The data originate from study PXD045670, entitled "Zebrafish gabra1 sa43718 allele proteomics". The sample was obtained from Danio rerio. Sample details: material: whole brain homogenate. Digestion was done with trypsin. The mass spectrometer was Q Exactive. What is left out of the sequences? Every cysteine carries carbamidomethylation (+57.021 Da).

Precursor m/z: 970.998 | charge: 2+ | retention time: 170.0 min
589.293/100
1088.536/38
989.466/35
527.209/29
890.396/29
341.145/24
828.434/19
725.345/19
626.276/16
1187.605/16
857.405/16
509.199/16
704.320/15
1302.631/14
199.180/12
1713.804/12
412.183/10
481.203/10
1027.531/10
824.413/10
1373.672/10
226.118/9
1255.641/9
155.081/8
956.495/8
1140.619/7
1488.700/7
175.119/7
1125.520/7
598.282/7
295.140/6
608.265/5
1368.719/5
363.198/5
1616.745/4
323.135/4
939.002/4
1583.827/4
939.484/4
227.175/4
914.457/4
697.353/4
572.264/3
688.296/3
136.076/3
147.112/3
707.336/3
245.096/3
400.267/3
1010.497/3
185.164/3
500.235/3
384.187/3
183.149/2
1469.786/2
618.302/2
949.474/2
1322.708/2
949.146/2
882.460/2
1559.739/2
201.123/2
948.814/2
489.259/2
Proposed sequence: IPM(ox)NTLDLAQPIEQWR (prob. 0.99)
Modifications: oxidation on M3
Theoretical neutral mass: 1939.9826 Da
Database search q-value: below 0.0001
From protein: Synaptotagmin-2 isoform X1 (syt2a, A0AC58INT1)
Residues: 251-266
Taxon: Danio rerio
Neutral mass: 1939.981 Da
Order not shown by the fragments: I1-M3, P11-I12, Q14-W15
Matched peaks: y1 175.119, y3 489.259, y4 618.302, y6 828.434, y7 956.495, y8 1027.531, y9 1140.619, y10 1255.641, y11 1368.719, y12 1469.786, y13 1583.827, b8 914.457, y7-17 939.484, y8-17 1010.497, y14-17 1713.804, y14-17^2+ 857.405, a2 183.149, prec-64^2+ 939.002
Probable second peptide in the scan: IIPGADADVVVWDPESTR (2+, m/z 970.49): b2 227.175, y3 363.198, y5 589.293, y6 704.320, y7 890.396, y8 989.466, y9 1088.536, y10 1187.605, y11 1302.631, y12 1373.672, y13 1488.700, y14 1559.739, y15 1616.745